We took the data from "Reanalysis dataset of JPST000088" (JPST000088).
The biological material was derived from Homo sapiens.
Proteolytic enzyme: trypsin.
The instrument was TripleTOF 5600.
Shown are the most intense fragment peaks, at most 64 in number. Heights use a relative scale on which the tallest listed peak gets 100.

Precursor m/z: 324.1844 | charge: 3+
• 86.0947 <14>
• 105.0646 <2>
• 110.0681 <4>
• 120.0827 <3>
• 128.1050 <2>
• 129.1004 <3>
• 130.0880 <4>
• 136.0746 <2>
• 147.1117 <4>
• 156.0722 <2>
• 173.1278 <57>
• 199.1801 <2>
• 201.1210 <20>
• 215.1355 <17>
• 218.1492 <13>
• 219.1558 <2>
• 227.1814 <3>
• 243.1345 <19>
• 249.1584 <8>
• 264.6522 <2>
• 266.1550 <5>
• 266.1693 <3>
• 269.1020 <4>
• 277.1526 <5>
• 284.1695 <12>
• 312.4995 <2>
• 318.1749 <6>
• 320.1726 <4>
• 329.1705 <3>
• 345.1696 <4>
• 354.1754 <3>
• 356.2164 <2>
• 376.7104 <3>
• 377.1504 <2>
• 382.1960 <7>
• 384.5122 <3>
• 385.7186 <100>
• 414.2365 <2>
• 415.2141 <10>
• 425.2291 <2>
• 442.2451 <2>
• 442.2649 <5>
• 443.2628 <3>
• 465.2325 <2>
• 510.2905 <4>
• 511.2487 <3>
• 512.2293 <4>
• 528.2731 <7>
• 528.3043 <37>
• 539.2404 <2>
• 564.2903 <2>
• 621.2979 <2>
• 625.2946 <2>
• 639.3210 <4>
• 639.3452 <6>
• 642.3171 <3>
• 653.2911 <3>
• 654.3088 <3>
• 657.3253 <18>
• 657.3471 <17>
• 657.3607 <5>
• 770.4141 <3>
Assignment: SILEIMHK - 99%
PTMs: none
Source protein: Insulin-like growth factor 2 mRNA-binding protein 3 (IGF2BP3, O00425)
Protein positions: 259-266
Taxon: Homo sapiens
Observed mass: 969.531 Da
Residues whose order the peaks leave open: none
Annotation:
immonium L/I: 86.09
y1-NH3: 130.09
y1: 147.11
a2: 173.13
b2: 201.12
int. LE: 243.13
y4^2: 264.65
y2: 284.17
p-H2O^3: 318.17
y5-H2O^2: 320.17
y5^2: 329.17
int. ILE: 356.22
y6-H2O^2: 376.71
y6^2: 385.72
y3: 415.21
y7^2: 442.26
y4-H2O: 510.29
y4: 528.30
y5-H2O: 639.32
y5: 657.35
y6: 770.41